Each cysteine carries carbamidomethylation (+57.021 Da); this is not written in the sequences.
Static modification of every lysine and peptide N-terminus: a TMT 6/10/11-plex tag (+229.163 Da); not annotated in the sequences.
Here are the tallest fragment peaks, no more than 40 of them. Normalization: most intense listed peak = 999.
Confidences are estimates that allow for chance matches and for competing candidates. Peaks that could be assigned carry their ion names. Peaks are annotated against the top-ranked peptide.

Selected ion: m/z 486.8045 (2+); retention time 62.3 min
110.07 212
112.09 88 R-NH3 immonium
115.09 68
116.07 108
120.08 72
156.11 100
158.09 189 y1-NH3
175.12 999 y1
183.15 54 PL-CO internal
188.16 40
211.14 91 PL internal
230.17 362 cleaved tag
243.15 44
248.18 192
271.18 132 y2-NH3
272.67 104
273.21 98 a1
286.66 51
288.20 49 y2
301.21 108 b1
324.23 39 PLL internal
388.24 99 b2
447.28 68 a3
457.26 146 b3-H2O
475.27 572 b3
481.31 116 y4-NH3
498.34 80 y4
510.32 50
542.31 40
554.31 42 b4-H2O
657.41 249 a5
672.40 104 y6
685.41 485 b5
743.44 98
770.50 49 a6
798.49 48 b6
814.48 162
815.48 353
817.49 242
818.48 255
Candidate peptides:
#1 ASSPLLR (confidence 98%)
Chemical formula: C40[13C]4H78N11[15N]O12
Calculated monoisotopic mass: 971.5967 Da
Error: -2.3 ppm
Explained intensity: 66%
Bond coverage: 5 of 6
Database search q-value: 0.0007
Neutral mass: 971.594 Da

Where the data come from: Taxon: Mus musculus. Sample conditions: material: primary lung fibroblasts; tmt channels: control, hypoosmotic, hyperosmotic, low temperature, high temperature (duplicates) mixed in one run. Digested with trypsin. Acquisition details: instrument Q Exactive, fragmentation HCD.